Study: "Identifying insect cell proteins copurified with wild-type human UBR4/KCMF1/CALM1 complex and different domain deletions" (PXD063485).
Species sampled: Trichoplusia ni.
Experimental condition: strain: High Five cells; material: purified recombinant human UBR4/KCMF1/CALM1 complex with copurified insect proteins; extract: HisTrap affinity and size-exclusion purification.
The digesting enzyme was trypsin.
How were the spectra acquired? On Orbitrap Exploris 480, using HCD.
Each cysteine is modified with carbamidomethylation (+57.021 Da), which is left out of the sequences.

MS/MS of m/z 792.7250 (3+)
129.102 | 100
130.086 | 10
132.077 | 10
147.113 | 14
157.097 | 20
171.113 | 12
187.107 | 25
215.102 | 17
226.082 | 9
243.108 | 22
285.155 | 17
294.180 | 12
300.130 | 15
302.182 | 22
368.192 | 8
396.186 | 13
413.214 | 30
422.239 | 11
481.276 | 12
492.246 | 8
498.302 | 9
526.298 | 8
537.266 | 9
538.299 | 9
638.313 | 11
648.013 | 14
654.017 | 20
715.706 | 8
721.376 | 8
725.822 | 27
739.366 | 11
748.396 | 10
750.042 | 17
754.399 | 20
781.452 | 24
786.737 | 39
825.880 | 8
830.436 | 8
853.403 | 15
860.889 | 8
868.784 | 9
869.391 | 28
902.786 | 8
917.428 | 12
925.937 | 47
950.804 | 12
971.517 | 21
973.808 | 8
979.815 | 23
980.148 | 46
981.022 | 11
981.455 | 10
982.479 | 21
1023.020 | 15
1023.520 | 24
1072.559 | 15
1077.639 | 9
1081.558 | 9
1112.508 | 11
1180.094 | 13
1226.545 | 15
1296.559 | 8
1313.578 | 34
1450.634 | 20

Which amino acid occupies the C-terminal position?
Lysine [K].

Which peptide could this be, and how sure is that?
LGNQIISSIHSNMQNTTDQFK
Assignment confidence: very strong, 99%

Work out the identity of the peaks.
y1 +K (147.11), y2 +F (294.18), y3 +Q (422.24), y4 +D (537.27), y5 +T (638.31), y6 +T (739.37), y7 +N (853.40), y8 +Q (981.46), y9 +M (1112.51), y10 +N (1226.55), y11 +S (1313.58), y12 +H (1450.63), y12²⁺ (725.82), y14²⁺ +SI (825.88), y15²⁺ +S (869.39), y16²⁺ +I (925.94), y17²⁺ +I (982.48), b2 +LG (171.11), b3 +N (285.16), b4 +Q (413.21), b5 +I (526.30), y1-H2O (129.10), y1-NH3 (130.09), y11-NH3 (1296.56), y15-NH3²⁺ (860.89), y16-NH3²⁺ (917.43), b4-NH3 (396.19), a5 (498.30), internal NQ (243.11), internal GNQ (300.13)